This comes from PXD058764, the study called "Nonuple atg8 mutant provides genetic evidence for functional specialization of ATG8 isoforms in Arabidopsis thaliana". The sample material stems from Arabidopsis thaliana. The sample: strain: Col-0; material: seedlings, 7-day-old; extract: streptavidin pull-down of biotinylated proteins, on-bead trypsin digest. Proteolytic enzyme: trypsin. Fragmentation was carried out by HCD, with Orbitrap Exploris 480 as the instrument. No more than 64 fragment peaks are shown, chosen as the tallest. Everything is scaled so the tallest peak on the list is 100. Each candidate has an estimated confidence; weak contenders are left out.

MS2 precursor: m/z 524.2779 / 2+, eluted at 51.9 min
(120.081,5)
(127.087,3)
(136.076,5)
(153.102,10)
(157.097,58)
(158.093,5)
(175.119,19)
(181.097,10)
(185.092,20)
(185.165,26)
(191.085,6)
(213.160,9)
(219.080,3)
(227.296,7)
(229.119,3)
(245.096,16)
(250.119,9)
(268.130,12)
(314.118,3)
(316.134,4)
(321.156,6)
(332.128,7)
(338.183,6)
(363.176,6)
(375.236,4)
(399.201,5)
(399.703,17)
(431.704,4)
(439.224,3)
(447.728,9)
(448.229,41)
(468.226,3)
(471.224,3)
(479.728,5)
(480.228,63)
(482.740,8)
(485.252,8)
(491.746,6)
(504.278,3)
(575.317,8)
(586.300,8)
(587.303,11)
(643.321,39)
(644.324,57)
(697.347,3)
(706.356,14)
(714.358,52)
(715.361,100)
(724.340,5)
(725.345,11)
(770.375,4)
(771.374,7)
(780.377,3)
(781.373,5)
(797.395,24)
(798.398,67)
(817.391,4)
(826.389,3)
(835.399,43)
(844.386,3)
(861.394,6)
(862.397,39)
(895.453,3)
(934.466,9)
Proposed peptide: IVEMAEVTR
Confidence in the match: probable
PTMs: none | Theoretical neutral mass: 1046.5430 Da | Precursor mass error: -1.7 ppm | Backbone bonds with an ion: 7 of 8 | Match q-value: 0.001 | Observed mass: 1046.541 Da | Termini: one end was not made by the enzyme
Marked peaks:
y1: 175.12
y3: 375.24
y4: 504.28
y5: 575.32
y6: 706.36
y7: 835.40
y8: 934.47
b2: 213.16
y1-NH3: 158.09
y7-H2O: 817.39
a2: 185.17